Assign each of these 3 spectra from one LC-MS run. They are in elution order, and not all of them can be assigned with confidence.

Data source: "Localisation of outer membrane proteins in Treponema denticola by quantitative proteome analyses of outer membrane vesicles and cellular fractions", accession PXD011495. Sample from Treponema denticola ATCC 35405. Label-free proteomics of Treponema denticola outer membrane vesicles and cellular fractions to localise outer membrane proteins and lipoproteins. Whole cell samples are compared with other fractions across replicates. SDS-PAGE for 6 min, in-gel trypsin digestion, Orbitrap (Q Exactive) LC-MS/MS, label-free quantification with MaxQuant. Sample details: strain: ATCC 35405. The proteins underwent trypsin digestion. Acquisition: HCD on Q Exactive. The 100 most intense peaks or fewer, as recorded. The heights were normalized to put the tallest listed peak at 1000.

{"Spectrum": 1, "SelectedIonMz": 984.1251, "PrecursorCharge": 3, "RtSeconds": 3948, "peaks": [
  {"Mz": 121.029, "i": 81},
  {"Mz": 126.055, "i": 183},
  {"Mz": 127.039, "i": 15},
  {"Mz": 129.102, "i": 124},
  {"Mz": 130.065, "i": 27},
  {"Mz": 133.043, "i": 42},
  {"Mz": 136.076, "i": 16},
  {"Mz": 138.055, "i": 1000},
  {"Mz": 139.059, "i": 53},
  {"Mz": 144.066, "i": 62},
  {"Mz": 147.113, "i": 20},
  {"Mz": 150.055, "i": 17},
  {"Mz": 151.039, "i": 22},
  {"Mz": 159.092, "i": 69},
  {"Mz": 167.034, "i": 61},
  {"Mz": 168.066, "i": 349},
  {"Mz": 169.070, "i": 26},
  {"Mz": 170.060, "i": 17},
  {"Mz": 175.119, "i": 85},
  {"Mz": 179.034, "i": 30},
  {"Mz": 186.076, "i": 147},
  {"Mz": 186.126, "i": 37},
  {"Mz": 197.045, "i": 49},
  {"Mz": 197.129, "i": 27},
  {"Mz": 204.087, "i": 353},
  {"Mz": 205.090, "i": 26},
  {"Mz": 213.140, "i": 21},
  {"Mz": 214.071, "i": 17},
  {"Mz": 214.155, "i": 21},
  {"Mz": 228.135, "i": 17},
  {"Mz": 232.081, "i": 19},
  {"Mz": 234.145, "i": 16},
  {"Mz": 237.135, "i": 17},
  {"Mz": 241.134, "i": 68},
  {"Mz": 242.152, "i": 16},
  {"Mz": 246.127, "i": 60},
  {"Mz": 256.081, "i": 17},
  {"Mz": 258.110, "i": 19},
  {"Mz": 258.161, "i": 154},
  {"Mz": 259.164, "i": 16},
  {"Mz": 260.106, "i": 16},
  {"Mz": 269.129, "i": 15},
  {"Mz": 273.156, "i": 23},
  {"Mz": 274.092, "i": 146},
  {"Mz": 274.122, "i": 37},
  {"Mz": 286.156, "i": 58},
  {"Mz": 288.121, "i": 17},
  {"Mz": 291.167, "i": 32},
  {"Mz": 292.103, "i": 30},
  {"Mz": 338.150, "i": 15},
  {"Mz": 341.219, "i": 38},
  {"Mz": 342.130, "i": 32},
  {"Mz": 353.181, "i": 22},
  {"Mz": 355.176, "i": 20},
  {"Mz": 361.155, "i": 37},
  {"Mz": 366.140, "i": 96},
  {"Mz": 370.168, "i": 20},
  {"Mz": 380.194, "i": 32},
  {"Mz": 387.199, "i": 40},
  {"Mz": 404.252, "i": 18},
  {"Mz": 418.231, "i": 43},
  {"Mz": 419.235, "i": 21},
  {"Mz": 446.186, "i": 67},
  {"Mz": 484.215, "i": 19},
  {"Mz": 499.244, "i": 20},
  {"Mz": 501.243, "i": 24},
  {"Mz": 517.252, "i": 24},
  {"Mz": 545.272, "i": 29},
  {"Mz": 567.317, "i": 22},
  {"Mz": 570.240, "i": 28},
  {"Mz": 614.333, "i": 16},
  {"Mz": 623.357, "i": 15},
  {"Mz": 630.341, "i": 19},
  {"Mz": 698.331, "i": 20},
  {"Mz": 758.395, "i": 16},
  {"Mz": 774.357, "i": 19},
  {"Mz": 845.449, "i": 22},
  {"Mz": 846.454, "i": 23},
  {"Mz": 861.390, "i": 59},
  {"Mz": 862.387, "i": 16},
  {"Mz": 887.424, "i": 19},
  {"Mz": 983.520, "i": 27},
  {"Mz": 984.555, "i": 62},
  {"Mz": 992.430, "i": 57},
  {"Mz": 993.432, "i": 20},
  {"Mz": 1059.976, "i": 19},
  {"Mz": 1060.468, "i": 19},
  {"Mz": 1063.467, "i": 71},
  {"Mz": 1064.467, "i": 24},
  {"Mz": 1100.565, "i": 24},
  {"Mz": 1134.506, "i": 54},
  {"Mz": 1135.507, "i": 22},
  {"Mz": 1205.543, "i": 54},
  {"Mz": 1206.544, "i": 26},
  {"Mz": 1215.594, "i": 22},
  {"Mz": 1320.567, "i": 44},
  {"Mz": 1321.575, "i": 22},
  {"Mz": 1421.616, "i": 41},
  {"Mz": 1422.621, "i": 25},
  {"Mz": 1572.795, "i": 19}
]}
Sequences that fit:
1. WVC[Carbamidomethyl]LSGKPEDLDKTDAAAMSC[Carbamidomethyl]INPDR with an M+1 precursor (very high, 99%)
Theoretical neutral mass: 2948.3467 Da; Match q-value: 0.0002
Fragment annotation: 133.043 Imm-C(cam), 159.092 Imm-W, 175.119 y(1), 258.161 a(2), 259.164 a(2) 13C, 286.156 b(2), 387.199 y(3), 446.186 b(3), 484.215 y(4)-NH3, 501.243 y(4), 614.333 y(5), 774.357 y(6), 861.390 y(7), 862.387 y(7) 13C, 992.430 y(8), 993.432 y(8) 13C, 1059.976 y(19)(2+), 1060.468 y(19)(2+) 13C, 1063.467 y(9), 1064.467 y(9) 13C, 1134.506 y(10), 1135.507 y(10) 13C, 1205.543 y(11), 1206.544 y(11) 13C, 1320.567 y(12), 1321.575 y(12) 13C, 1421.616 y(13), 1422.621 y(13) 13C

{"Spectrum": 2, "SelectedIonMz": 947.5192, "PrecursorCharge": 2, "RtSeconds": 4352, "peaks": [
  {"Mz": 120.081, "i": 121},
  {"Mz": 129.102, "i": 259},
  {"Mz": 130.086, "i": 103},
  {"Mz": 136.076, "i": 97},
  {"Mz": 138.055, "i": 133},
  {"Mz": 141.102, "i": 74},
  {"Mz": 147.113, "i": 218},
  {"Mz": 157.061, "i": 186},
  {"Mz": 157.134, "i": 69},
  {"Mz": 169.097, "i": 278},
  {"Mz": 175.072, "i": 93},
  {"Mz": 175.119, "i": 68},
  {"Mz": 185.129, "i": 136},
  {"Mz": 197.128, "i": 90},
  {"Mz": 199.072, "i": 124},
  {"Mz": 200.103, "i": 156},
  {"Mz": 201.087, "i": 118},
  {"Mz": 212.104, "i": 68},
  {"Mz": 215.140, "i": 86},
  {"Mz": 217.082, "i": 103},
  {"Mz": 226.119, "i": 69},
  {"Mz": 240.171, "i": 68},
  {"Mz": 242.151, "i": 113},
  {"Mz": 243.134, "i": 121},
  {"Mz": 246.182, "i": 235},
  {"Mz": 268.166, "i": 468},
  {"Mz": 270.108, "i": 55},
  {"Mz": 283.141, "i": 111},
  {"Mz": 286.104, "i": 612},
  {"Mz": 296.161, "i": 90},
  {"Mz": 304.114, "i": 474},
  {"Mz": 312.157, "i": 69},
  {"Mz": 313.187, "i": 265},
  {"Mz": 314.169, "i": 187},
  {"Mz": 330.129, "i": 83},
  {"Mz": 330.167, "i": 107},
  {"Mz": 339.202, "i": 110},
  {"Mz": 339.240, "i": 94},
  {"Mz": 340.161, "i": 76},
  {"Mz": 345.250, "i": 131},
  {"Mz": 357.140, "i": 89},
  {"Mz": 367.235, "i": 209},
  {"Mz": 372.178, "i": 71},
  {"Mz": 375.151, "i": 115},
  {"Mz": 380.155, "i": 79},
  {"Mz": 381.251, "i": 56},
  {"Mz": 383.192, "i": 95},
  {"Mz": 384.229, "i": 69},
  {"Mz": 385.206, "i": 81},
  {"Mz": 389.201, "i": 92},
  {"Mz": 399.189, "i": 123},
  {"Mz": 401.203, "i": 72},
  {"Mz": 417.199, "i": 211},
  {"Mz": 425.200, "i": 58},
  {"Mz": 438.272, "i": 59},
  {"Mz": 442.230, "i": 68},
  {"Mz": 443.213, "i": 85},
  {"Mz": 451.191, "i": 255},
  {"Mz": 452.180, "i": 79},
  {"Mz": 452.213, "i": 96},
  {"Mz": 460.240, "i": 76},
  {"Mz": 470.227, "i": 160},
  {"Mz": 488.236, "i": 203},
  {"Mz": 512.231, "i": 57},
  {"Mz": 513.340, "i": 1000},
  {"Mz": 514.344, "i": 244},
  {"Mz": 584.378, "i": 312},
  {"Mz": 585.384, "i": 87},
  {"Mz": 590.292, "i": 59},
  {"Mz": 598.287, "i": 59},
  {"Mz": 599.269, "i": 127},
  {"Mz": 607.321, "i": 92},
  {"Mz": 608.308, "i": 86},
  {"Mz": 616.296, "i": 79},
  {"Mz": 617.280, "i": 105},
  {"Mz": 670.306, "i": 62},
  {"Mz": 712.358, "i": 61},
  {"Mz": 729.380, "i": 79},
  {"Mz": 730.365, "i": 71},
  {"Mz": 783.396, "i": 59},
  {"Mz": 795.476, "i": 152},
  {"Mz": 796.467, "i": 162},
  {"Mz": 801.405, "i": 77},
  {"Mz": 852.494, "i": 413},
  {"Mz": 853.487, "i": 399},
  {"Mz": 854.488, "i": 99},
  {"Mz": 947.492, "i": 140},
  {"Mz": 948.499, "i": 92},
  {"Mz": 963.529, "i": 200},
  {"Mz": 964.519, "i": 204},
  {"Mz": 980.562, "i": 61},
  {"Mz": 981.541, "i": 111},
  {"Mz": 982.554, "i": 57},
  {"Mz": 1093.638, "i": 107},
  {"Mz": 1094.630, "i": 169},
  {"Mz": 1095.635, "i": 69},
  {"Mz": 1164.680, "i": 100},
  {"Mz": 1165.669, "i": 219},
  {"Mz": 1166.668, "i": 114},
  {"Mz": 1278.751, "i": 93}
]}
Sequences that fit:
1. SSEIAQLAIQGPN[Deamidated]APAVVK (moderate, 80%)
2. SSEIAQLAIQ[Deamidated]GPNAPAVVK (very low, 15%)
Fragment annotation under the best match: 129.102 y(1)-H2O, 130.086 y(1)-NH3, 141.102 internal-AP-CO, 147.113 y(1), 157.061 b(2)-H2O, 157.134 internal-IA-CO, 169.097 internal-AP, 175.072 b(2), 185.129 internal-IA, 199.072 internal-SE-H2O, 200.103 internal-AQ, 215.140 internal-EI-CO, 217.082 internal-SE, 242.151 internal-QL, 243.134 internal-EI, 246.182 y(2), 268.166 internal-PAV, 270.108 internal-GPN[Deamidated], 283.141 internal-QGP, 286.104 b(3)-H2O, 296.161 internal-EIA-H2O, 304.114 b(3), 312.157 internal-SEI-H2O, 313.187 internal-IAQ, 314.169 internal-EIA, 330.167 internal-SEI, 339.202 internal-APAV, 345.250 y(3), 367.235 internal-PAVV, 389.201 a(4), 399.189 b(4)-H2O, 401.203 internal-SEIA, 417.199 b(4), 442.230 internal-EIAQ, 452.213 internal-PN[Deamidated]APA, 460.240 a(5), 470.227 b(5)-H2O, 488.236 b(5), 513.340 y(5), 514.344 y(5) 13C, 584.378 y(6), 585.384 y(6) 13C, 598.287 b(6)-H2O, 599.269 b(6)-NH3, 616.296 b(6), 712.358 b(7)-NH3, 729.380 b(7), 783.396 b(8)-NH3, 796.467 y(8), 853.487 y(9), 854.488 y(9) 13C, 964.519 y(10)-NH3, 981.541 y(10), 1094.630 y(11), 1095.635 y(11) 13C, 1165.669 y(12), 1166.668 y(12) 13C, 1278.751 y(13)

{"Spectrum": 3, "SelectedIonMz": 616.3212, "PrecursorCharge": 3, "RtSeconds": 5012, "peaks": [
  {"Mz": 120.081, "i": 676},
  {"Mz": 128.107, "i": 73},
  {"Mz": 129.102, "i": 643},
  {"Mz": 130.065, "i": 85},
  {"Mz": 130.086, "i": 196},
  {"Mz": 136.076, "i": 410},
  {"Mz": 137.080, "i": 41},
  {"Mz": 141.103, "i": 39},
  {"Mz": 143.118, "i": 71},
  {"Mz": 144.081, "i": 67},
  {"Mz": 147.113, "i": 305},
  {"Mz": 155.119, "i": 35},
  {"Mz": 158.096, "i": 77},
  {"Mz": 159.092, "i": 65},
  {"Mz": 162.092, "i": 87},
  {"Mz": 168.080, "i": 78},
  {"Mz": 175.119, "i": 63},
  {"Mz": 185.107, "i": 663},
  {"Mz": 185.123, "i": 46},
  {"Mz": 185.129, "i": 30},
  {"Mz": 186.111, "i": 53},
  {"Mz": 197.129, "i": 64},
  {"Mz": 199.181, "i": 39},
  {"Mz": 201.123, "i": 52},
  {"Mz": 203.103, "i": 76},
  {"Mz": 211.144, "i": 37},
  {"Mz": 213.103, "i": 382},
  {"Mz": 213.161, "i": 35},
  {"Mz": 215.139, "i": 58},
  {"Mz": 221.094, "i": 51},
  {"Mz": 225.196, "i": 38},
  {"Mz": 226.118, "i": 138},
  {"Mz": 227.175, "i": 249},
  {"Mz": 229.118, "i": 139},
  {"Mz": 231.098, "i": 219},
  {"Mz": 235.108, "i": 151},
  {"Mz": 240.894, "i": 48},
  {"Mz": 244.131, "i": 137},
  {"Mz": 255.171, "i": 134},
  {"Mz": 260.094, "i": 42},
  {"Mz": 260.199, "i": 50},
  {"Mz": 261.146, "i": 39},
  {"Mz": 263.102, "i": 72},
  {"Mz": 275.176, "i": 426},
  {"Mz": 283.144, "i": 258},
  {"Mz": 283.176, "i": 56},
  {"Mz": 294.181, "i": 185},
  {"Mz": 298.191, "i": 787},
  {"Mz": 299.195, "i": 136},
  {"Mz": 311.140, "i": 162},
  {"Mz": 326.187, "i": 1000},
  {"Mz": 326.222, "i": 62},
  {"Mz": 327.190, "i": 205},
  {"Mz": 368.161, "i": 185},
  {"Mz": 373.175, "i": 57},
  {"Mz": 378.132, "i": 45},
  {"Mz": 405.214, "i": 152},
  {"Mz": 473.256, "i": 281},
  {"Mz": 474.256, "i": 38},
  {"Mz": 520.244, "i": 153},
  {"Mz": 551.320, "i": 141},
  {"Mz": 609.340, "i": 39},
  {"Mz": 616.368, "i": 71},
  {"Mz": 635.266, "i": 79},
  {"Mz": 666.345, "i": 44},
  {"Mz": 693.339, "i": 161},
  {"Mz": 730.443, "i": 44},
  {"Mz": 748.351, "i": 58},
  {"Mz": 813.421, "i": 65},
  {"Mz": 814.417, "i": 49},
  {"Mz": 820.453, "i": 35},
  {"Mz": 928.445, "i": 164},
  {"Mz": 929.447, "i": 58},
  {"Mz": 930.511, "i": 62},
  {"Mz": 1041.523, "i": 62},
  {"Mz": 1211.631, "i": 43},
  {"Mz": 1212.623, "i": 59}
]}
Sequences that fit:
1. [Delta:H(2)C(2)]-IWFYGIIDFDKEFK (high, 90%)
Theoretical neutral mass: 1845.9342 Da; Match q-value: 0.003
Fragment annotation: 120.081 Imm-F, 129.102 y(1)-H2O, 130.086 y(1)-NH3, 136.076 Imm-Y, 137.080 Imm-Y 13C, 147.113 y(1), 159.092 Imm-W, 199.181 internal-II-CO, 201.123 internal-ID-CO, 221.094 internal-YG, 227.175 internal-II, 229.118 internal-ID, 235.108 internal-DF-CO, 244.131 internal-DK, 263.102 internal-DF, 283.144 internal-FY-CO, 294.181 y(2), 298.191 a(2), 299.195 a(2) 13C, 311.140 internal-FY, 326.187 b(2), 327.190 b(2) 13C, 368.161 internal-FYG, 373.175 internal-DKE, 378.132 internal-DFD, 405.214 y(3)-H2O, 473.256 b(3), 474.256 b(3) 13C, 520.244 internal-FDKE, 551.320 y(4), 666.345 y(5), 693.339 b(5), 813.421 y(6), 814.417 y(6) 13C, 928.445 y(7), 929.447 y(7) 13C, 1041.523 y(8), 1211.631 y(10)